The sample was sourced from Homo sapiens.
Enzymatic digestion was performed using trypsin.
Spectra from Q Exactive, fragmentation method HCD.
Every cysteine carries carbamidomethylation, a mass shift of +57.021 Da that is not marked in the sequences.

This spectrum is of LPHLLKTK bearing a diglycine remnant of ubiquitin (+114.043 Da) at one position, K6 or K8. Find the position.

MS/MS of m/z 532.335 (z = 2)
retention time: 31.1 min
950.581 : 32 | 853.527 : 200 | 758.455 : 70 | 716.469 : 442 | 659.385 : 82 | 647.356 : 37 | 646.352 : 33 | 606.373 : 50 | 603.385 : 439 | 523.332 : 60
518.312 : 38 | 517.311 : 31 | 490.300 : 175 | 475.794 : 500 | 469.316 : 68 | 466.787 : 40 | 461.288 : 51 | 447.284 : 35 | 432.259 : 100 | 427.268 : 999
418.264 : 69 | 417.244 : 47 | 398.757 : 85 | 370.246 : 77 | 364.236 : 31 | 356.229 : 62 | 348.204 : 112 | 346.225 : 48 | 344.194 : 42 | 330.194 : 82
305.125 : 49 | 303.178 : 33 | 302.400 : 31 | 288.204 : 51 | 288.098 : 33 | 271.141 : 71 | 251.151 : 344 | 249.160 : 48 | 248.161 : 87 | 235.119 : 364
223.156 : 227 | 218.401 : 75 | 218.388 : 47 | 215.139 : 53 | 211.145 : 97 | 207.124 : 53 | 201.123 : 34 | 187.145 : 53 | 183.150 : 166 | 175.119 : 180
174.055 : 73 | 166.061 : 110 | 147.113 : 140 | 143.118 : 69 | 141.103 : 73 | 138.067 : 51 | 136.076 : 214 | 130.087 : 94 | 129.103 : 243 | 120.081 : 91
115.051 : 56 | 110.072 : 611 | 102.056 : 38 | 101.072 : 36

For y1 at 147.113 and y2 at 248.161, K6 gives a match and placement on K8 gives none. The site of modification is K6; the peptide is LPHLLK[GG]TK.

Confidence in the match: 0.99
Annotated peaks: y1 147.113, y2 248.161, y3 490.300, y4 603.385, y5 716.469, y6 853.527, y6++ 427.268, y7 950.581, y7++ 475.794, b2 211.145, b3 348.204, b4 461.288, y1-H2O 129.103, y1-NH3 130.087, y6-H2O++ 418.264, y7-H2O++ 466.787, b3-H2O 330.194, a2 183.150, prec-H2O++ 523.332, int(PH-CO) 207.124, int(HL-CO) 223.156, int(PH) 235.119, int(HL) 251.151, int(K[GG]T) 344.194, int(LK[GG]) 356.229, int(HLL) 364.236, int(LLK[GG]) 469.316, int(HLLK[GG]) 606.373, Imm-H 110.072